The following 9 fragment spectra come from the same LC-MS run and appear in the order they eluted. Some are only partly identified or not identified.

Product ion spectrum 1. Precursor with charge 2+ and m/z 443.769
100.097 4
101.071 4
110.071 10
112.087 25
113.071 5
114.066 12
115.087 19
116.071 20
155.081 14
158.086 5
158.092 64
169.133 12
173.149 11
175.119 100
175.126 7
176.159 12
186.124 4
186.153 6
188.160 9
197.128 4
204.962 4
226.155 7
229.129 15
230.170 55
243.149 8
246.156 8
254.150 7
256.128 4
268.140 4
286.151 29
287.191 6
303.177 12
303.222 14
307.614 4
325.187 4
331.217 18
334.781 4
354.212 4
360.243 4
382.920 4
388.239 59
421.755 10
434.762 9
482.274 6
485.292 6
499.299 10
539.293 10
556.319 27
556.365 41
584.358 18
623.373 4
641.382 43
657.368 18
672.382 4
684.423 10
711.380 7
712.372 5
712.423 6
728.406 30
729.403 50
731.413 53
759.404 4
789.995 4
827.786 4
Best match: [+229.1629]-TGPVGAR
Posterior probability: 0.80
Fragment assignments: 175.119 [y1] | 158.092 [y1-NH3] | 388.239 [b2] | 230.170 [whole tag] | 641.382 [b5] | 556.365 [a4] | 286.151 [y3-NH3] | 556.319 [y6] | 112.087 [immonium R-NH3] | 331.217 [b1] | 584.358 [b4] | 229.129 [y2-NH3] | 155.081 [int. GP] | 303.222 [a1] | 303.177 [y3] | 169.133 [int. PV-CO] | 539.293 [y6-NH3] | 499.299 [y5] | 684.423 [a6] | 434.762 [parent-H2O(2+)] | 246.156 [y2] | 254.150 [int. GPV] | 712.423 [b6] | 485.292 [b3] | 482.274 [y5-NH3] | 623.373 [b5-H2O] | 360.243 [a2] | 197.128 [int. PV] | 325.187 [int. PVGA]

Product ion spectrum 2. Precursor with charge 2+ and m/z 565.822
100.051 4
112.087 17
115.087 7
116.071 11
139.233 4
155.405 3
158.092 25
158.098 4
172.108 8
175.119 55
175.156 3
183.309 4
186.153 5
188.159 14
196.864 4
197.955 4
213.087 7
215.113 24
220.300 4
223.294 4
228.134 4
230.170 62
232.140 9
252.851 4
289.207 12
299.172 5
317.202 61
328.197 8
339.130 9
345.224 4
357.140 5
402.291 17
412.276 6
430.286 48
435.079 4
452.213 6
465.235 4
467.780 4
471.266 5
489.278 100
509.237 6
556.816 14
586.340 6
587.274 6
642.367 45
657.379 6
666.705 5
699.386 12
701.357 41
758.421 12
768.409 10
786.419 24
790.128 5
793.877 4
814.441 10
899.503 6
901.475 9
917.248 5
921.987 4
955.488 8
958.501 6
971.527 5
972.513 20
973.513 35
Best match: [+229.1629]-SLPDGSLGR
Posterior probability: 0.99
Fragment assignments: 489.278 [y5] | 230.170 [whole tag] | 317.202 [b1] | 175.119 [y1] | 430.286 [b2] | 642.367 [b4] | 701.357 [y7] | 158.092 [y1-NH3] | 215.113 [y2-NH3] | 786.419 [b6] | 112.087 [immonium R-NH3] | 402.291 [a2] | 556.816 [parent-H2O(2+)] | 289.207 [a1] | 699.386 [b5] | 758.421 [a6] | 814.441 [y8] | 768.409 [b6-H2O] | 232.140 [y2] | 328.197 [y3-NH3] | 213.087 [int. PD] | 587.274 [y6-NH3] | 412.276 [b2-H2O] | 899.503 [b7] | 471.266 [y5-H2O] | 357.140 [int. PDGS] | 345.224 [y3]

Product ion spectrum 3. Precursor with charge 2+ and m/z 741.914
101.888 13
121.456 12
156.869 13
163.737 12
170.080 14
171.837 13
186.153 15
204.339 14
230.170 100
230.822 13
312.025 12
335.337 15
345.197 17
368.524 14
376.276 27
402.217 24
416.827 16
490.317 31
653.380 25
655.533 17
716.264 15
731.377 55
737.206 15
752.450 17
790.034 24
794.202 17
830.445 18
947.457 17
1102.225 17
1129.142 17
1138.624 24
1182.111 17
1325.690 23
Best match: [+229.1629]-DGLTDVYNK[+229.1629]
Posterior probability: 0.99
Fragment assignments: 230.170 [whole tag] | 731.377 [b5] | 490.317 [y2] | 376.276 [y1] | 653.380 [y3] | 1138.624 [y8] | 402.217 [b2] | 830.445 [b6] | 345.197 [b1] | 752.450 [y4]

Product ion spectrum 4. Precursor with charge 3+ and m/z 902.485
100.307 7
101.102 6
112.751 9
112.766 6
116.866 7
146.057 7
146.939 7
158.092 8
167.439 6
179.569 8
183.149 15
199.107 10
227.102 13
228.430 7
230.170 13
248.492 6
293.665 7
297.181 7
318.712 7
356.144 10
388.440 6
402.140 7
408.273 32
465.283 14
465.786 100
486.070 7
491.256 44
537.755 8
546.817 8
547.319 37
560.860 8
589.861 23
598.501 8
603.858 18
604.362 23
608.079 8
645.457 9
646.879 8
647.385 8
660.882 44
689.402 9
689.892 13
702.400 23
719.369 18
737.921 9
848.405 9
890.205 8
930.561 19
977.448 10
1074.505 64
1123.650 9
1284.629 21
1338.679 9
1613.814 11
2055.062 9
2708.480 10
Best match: [+229.1629]-K[+229.1629]LDDYLNTPLPEEIDTNTR
Posterior probability: 0.99
Fragment assignments: 465.786 [b4(2+)] | 1074.505 [y9] | 491.256 [y4] | 660.882 [b7(2+)] | 547.319 [b5(2+)] | 408.273 [b3(2+)] | 702.400 [b8-H2O(2+)] | 604.362 [b6(2+) iso1] | 1284.629 [y11] | 930.561 [b4] | 603.858 [b6(2+)] | 719.369 [y6] | 230.170 [whole tag] | 227.102 [int. PE] | 199.107 [int. TP] | 356.144 [int. PEE] | 977.448 [y8] | 848.405 [y7] | 537.755 [y9(2+)] | 158.092 [y1-NH3]

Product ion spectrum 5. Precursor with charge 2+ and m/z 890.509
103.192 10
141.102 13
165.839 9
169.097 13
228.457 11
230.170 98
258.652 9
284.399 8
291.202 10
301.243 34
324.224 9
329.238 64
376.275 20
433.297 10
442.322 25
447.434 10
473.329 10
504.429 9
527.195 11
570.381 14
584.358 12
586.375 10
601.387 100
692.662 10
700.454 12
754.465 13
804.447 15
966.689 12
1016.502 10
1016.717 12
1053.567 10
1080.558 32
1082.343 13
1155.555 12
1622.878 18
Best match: [+229.1629]-VLSGMSFEVPAGK[+229.1629]
Posterior probability: 0.99
Fragment assignments: 601.387 [y4] | 230.170 [whole tag] | 329.238 [b1] | 301.243 [a1] | 1080.558 [b8] | 442.322 [b2] | 376.275 [y1] | 804.447 [b6] | 169.097 [int. PA] | 141.102 [int. PA-CO] | 700.454 [y5] | 584.358 [y4-NH3] | 433.297 [y2] | 586.375 [b4]

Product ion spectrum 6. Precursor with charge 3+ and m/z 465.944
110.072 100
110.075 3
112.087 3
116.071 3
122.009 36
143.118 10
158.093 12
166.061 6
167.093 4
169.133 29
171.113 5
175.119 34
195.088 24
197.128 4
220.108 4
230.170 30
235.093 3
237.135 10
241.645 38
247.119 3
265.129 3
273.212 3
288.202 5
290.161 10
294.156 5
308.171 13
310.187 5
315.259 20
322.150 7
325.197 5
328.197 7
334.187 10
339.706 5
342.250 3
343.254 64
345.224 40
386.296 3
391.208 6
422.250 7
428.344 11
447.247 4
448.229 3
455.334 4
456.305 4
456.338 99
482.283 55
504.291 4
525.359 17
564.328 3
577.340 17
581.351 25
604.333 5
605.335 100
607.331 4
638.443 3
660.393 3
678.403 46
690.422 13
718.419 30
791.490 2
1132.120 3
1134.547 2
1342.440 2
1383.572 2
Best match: [+229.1629]-LLC[+45.9877]IPVHGIR
Posterior probability: 0.99
Fragment assignments: 605.335 [b3] | 110.072 [immonium H] | 456.338 [b2] | 343.254 [b1] | 482.283 [y4] | 678.403 [y6] | 345.224 [y3] | 241.645 [y4(2+)] | 175.119 [y1] | 718.419 [b4] | 230.170 [whole tag] | 169.133 [int. PV-CO] | 581.351 [y5] | 195.088 [int. HG] | 315.259 [a1] | 577.340 [a3] | 690.422 [a4] | 308.171 [int. HGI] | 158.093 [y1-NH3] | 428.344 [a2] | 143.118 [int. GI-CO] | 334.187 [int. PVH] | 237.135 [int. VH] | 328.197 [y3-NH3] | 391.208 [int. PVHG] | 294.156 [int. VHG] | 171.113 [int. GI] | 288.202 [y2] | 339.706 [y6(2+)] | 197.128 [int. PV] | 167.093 [int. HG-CO] | 504.291 [int. PVHGI] | 564.328 [y5-NH3] | 112.087 [immonium R-NH3] | 791.490 [y7]

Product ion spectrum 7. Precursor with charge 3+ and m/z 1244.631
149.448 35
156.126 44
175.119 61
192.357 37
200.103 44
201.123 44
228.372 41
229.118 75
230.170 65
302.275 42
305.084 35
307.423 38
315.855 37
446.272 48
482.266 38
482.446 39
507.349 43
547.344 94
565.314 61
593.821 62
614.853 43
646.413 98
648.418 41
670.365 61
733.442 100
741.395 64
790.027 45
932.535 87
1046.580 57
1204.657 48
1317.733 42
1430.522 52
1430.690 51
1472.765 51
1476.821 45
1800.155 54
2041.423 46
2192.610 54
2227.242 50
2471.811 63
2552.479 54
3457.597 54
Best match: [+229.1629]-VAFVSAQNTGIVEVEEGEVNGQELC[+45.9877]IASHSIAR
Posterior probability: 0.90
Fragment assignments: 733.442 [b5] | 646.413 [b4] | 547.344 [b3] | 932.535 [b7] | 230.170 [whole tag] | 741.395 [y7] | 175.119 [y1] | 565.314 [y5-H2O] | 670.365 [y6] | 1046.580 [b8] | 1430.690 [y13] | 446.272 [y4] | 1204.657 [b10] | 1317.733 [b11]

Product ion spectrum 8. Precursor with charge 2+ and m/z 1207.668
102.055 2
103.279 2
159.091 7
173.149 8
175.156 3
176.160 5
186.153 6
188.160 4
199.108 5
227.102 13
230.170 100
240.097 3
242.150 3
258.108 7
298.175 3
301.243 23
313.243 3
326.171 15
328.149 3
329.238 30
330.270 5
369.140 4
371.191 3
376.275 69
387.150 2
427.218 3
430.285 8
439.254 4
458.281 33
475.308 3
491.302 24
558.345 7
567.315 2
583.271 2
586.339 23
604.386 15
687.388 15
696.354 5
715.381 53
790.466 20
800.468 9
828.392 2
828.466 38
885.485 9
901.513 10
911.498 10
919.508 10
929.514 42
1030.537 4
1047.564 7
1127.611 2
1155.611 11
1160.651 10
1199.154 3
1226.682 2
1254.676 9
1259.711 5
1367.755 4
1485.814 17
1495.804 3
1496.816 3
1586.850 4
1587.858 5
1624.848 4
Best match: [+229.1629]-VEQELTPEVLQEWLDK[+229.1629]
Posterior probability: 0.99
Fragment assignments: 230.170 [whole tag] | 376.275 [y1] | 715.381 [b4] | 929.514 [b6] | 828.466 [b5] | 458.281 [b2] | 329.238 [b1] | 491.302 [y2] | 301.243 [a1] | 586.339 [b3] | 790.466 [y4] | 1485.814 [y10] | 687.388 [a4] | 604.386 [y3] | 326.171 [int. PEV] | 227.102 [int. PE] | 1155.611 [b8] | 1160.651 [y7] | 901.513 [a6] | 919.508 [y5] | 911.498 [b6-H2O] | 800.468 [a5] | 1254.676 [b9] | 430.285 [a2] | 1047.564 [y6] | 258.108 [int. EQ] | 159.091 [immonium W] | 558.345 [a3] | 1587.858 [y11 iso1] | 696.354 [int. PEVLQE] | 199.108 [int. TP] | 1259.711 [y8] | 1367.755 [b10] | 439.254 [int. PEVL] | 1030.537 [y6-NH3] | 1586.850 [y11] | 369.140 [int. EQE-H2O] | 1624.848 [b12] | 1199.154 [parent-NH3(2+)] | 242.150 [int. LQ] | 240.097 [int. EQ-H2O] | 427.218 [int. TPEV] | 371.191 [int. QEL] | 328.149 [int. TPE] | 567.315 [int. PEVLQ] | 1127.611 [a8] | 102.055 [immonium E] | 387.150 [int. EQE] | 1226.682 [a9]

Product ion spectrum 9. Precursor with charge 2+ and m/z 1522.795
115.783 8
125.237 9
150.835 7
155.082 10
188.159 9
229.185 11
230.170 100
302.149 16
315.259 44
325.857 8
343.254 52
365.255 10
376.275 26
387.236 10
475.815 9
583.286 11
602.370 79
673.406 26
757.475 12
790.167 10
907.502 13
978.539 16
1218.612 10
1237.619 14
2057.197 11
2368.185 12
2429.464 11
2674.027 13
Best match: [+229.1629]-LPGFLANVQEAFYQGSDASFAPEK[+229.1629]
Posterior probability: 0.90
Fragment assignments: 230.170 [whole tag] | 602.370 [y3] | 343.254 [b1] | 315.259 [a1] | 673.406 [y4] | 376.275 [y1] | 978.539 [y7] | 302.149 [int. PGF] | 1237.619 [y10] | 907.502 [y6] | 757.475 [b5] | 155.082 [int. PG]

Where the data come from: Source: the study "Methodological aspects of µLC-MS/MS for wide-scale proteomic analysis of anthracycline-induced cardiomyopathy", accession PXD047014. The sample was prepared from Oryctolagus cuniculus. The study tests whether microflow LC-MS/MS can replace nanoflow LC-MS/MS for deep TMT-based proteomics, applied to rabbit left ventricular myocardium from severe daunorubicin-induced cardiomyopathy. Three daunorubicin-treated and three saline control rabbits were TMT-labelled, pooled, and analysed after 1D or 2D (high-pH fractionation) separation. Sample conditions: strain: New Zealand White; material: left ventricular myocardium; tmt channels: daunorubicin-treated and saline control, 3 animals each. Proteins were proteolysed with trypsin. MS2 spectra: HCD, acquired on Q Exactive.